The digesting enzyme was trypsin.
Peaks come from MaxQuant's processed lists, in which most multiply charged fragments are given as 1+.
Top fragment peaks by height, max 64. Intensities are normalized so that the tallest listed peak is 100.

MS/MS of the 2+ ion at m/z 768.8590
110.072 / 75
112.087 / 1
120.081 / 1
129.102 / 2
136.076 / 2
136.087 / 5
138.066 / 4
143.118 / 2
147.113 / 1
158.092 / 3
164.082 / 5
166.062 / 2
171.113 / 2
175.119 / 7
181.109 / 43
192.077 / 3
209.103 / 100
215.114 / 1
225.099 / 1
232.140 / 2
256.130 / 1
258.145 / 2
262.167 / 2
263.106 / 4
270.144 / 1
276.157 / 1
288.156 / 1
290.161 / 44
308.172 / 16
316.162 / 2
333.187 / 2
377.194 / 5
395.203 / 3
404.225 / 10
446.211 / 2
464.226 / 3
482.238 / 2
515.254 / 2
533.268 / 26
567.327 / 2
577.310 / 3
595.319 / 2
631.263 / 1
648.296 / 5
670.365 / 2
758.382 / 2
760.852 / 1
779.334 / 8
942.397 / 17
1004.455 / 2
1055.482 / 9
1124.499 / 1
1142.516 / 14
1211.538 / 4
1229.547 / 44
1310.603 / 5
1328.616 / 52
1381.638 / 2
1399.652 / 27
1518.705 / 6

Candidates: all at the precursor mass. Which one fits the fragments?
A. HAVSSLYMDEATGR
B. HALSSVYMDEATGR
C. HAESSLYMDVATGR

HAVSSLYMDEATGR (A). Match counts for b and y ions: 20 for A, 14 for B and 7 for C.

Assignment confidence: 99%
Matched peaks: [(110.072, "imm H"), (112.087, "imm R-NH3"), (136.076, "imm Y"), (143.118, "AV-CO internal"), (158.092, "y1-NH3"), (171.113, "AV internal"), (175.119, "y1"), (181.109, "a2"), (209.103, "b2"), (215.114, "y2-NH3"), (232.140, "y2"), (258.145, "AVS internal"), (270.144, "SSL-H2O internal"), (288.156, "SSL internal"), (290.161, "b3-H2O"), (308.172, "b3"), (316.162, "y3-NH3"), (333.187, "y3"), (377.194, "b4-H2O"), (395.203, "b4"), (404.225, "y4"), (464.226, "b5-H2O"), (482.238, "b5"), (515.254, "y5-H2O"), (533.268, "y5"), (567.327, "a6"), (577.310, "b6-H2O"), (595.319, "b6"), (631.263, "y6-NH3"), (648.296, "y6"), (758.382, "b7"), (779.334, "y7"), (942.397, "y8"), (1004.455, "b9"), (1055.482, "y9"), (1124.499, "y10-H2O"), (1142.516, "y10"), (1211.538, "y11-H2O"), (1229.547, "y11"), (1310.603, "y12-H2O"), (1328.616, "y12"), (1381.638, "y13-H2O"), (1399.652, "y13")]